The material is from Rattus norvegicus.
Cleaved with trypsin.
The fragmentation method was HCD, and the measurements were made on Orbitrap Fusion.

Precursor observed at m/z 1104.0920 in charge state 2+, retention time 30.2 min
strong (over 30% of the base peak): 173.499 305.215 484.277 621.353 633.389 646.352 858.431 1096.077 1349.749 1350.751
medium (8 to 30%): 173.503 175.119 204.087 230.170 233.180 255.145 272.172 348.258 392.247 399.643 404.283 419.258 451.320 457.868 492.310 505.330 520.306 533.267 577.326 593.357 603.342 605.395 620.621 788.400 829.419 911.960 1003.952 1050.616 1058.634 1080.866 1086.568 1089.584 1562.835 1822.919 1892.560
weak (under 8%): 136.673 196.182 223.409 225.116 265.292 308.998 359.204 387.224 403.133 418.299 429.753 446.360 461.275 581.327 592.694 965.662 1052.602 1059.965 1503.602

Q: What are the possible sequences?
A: [TMTpro]-SLQPPPGRPDPDLSSSPR (confidence 99%)

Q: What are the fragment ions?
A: 175.12 -> y1, 255.15 -> y2-NH3, 272.17 -> y2, 305.22 -> tag ion, 359.20 -> y3, 392.25 -> b1, 505.33 -> b2, 533.27 -> y5, 605.40 -> a3, 633.39 -> b3, 646.35 -> y6, 858.43 -> y8, 1349.75 -> b10, 1350.75 -> b10+i

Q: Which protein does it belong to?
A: Serine/threonine-protein kinase BRSK1 (Brsk1, B2DD29), residues 743 to 760.

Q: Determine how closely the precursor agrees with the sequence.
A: The computed m/z is 1104.0906; the error is therefore +1.3 ppm.

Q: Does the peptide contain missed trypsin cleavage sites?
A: Missed cleavages: none.

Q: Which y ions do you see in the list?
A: y1, y2, y3, y5, y6 and y8.